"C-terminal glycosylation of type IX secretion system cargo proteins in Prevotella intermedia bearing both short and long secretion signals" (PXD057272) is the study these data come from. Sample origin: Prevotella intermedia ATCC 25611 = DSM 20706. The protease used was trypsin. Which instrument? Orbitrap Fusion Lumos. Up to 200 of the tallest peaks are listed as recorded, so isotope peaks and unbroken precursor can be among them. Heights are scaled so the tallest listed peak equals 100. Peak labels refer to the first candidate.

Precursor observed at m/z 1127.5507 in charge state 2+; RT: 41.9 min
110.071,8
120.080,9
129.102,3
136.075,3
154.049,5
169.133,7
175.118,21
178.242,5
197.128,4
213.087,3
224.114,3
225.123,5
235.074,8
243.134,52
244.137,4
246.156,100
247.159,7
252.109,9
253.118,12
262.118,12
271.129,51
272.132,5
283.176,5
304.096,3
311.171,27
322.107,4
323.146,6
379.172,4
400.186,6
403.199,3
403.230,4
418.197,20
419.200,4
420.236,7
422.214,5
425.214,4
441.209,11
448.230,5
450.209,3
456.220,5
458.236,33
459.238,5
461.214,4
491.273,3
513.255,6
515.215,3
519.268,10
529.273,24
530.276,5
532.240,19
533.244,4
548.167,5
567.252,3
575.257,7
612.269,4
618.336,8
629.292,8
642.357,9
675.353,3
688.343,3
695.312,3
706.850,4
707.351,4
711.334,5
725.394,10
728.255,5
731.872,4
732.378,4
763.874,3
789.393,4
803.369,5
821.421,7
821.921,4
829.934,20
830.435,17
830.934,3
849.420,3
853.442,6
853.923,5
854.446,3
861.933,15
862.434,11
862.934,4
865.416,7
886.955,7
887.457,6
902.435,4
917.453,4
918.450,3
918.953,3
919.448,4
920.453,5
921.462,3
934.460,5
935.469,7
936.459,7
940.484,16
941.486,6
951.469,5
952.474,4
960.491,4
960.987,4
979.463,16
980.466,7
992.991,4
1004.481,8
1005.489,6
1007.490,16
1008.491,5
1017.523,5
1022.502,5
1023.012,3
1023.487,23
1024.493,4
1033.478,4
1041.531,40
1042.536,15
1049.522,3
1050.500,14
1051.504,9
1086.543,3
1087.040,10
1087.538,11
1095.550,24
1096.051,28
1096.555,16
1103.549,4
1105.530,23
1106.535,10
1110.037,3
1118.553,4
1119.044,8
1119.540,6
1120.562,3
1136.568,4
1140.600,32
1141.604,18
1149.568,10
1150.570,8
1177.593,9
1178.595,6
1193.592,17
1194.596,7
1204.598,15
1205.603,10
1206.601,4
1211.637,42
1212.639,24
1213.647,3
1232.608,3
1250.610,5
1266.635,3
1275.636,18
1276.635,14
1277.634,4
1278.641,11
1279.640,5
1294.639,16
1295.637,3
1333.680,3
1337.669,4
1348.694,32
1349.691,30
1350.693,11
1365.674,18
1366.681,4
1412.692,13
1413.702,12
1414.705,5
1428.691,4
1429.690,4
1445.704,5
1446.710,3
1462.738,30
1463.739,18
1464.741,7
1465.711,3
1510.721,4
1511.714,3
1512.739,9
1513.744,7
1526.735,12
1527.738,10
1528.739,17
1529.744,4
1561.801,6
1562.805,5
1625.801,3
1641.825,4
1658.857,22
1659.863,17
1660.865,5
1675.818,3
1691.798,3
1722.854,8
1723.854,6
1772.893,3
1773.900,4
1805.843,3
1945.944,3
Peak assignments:
- 175.12: y1
- 246.16: y2
- 458.24: y4
- 529.27: y5
- 642.36: y6
- 789.39: y7
- 917.45: y8
- 1004.48: y9
- 1105.53: y10
- 1204.60: y11
- 1275.64: y12
- 1412.69: y13
- 706.85: y13++
- 1526.74: y14
- 763.87: y14++
- 1625.80: y15
- 1722.85: y16
- 861.93: y16++
- 271.13: b2
- 418.20: b3
- 532.24: b4
- 629.29: b5
- 979.46: b8
- 1050.50: b9
- 1149.57: b10
- 1250.61: b11
- 1465.71: b13
- 441.21: y4-NH3
- 725.39: y7-CH4SO
- 940.48: y9-CH4SO
- 1041.53: y10-CH4SO
- 1140.60: y11-CH4SO
- 1211.64: y12-CH4SO
- 1348.69: y13-CH4SO
- 1462.74: y14-CH4SO
- 731.87: y14-CH4SO++
- 1561.80: y15-CH4SO
- 1658.86: y16-CH4SO
- 829.93: y16-CH4SO++
- 1772.89: y17-CH4SO
- 253.12: b2-H2O
- 400.19: b3-H2O
- 515.22: b4-NH3
- 612.27: b5-NH3
- 711.33: b6-NH3
- 1033.48: b9-NH3
- 1232.61: b11-H2O
- 243.13: a2
- 951.47: a8
- 1022.50: a9
- 1095.55: parent-CH4SO++
- 1118.55: parent-H2O++
- 1119.04: parent-NH3++
- 169.13: internal-PV-CO
- 197.13: internal-PV
- 213.09: internal-PD
- 224.11: internal-NH-CO
- 252.11: internal-NH
- 262.12: internal-FN
- 311.17: internal-NPV
- 323.15: internal-NHA
- 422.21: internal-VNHA
- 425.21: internal-NPVN
- 448.23: internal-PVNH
- 519.27: internal-PVNHA
- 618.34: internal-PVNHAV
- 110.07: immonium H
- 120.08: immonium F
- 244.14: a2 isotope
- 247.16: y2 isotope
- 272.13: b2 isotope
- 419.20: b3 isotope
- 459.24: y4 isotope
- 530.28: y5 isotope
- 533.24: b4 isotope
- 707.35: y13++ isotope
- 732.38: y14-CH4SO++ isotope
- 830.44: y16-CH4SO++ isotope
- 830.93: y16-CH4SO++ 2nd isotope
- 862.43: y16++ isotope
- 862.93: y16++ 2nd isotope
- 918.45: y8 isotope
- 941.49: y9-CH4SO isotope
- 952.47: a8 isotope
- 980.47: b8 isotope
- 1005.49: y9 isotope
- 1042.54: y10-CH4SO isotope
- 1051.50: b9 isotope
- 1096.05: parent-CH4SO++ isotope
- 1096.56: parent-CH4SO++ 2nd isotope
- 1106.54: y10 isotope
- 1119.54: parent-NH3++ isotope
- 1141.60: y11-CH4SO isotope
- 1150.57: b10 isotope
- 1205.60: y11 isotope
- 1206.60: y11 2nd isotope
- 1212.64: y12-CH4SO isotope
- 1213.65: y12-CH4SO 2nd isotope
- 1276.64: y12 isotope
- 1277.63: y12 2nd isotope
- 1349.69: y13-CH4SO isotope
- 1350.69: y13-CH4SO 2nd isotope
- 1413.70: y13 isotope
- 1414.71: y13 2nd isotope
- 1463.74: y14-CH4SO isotope
- 1464.74: y14-CH4SO 2nd isotope
- 1527.74: y14 isotope
- 1528.74: y14 2nd isotope
- 1529.74: y14 3rd isotope
- 1562.81: y15-CH4SO isotope
- 1659.86: y16-CH4SO isotope
- 1660.87: y16-CH4SO 2nd isotope
- 1723.85: y16 isotope
- 1773.90: y17-CH4SO isotope
Best match: [Acetyl]-DIFNPVNHAVTSQM[Oxidation]IAPDAR - leaning, 80%
Measured neutral mass: 2253.087 Da